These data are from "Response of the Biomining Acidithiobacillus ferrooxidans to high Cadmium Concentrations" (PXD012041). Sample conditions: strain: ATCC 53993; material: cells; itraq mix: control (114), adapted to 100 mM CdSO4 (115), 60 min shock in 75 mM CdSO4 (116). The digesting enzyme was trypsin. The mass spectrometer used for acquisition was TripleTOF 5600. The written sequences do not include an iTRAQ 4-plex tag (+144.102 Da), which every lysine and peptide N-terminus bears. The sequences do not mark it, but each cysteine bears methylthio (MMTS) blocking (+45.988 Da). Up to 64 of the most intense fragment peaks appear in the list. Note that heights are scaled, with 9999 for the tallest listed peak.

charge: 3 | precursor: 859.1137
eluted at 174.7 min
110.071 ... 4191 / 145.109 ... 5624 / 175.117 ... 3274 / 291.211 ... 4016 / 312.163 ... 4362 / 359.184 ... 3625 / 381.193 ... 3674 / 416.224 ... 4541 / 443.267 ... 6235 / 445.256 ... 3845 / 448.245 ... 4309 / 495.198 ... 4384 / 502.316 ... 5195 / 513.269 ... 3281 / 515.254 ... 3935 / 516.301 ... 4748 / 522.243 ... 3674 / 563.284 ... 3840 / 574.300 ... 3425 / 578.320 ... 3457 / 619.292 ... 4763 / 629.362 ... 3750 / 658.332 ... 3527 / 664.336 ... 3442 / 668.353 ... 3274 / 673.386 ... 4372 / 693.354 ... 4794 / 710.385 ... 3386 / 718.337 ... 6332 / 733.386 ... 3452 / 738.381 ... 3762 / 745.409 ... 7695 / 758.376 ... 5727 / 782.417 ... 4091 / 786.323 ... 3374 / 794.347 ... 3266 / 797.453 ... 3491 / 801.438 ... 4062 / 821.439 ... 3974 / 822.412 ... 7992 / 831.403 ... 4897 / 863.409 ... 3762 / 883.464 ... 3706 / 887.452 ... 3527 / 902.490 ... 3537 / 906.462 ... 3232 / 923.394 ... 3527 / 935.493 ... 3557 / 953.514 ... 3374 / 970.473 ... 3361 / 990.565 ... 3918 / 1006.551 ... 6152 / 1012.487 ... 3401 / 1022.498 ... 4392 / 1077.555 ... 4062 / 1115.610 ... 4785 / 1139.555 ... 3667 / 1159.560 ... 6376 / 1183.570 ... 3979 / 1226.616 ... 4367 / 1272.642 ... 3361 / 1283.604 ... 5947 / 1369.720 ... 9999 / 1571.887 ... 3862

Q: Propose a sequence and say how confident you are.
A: QGLYSEIAVTPLFETIHDLER
Posterior probability: 0.99

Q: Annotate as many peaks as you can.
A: 110.071 is immonium H, 145.109 is cleaved tag, 175.117 is y1, 443.267 is b3, 515.254 is y4-NH3, 782.417 is y6, 822.412 is b6, 883.464 is y7, 935.493 is b7, 1006.551 is b8, 1012.487 is y8, 1159.560 is y9, 1272.642 is y10, 1369.720 is y11

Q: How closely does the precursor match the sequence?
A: From the calculated m/z, 859.1223, an error of -10.0 ppm follows.

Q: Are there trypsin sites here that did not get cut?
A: None present.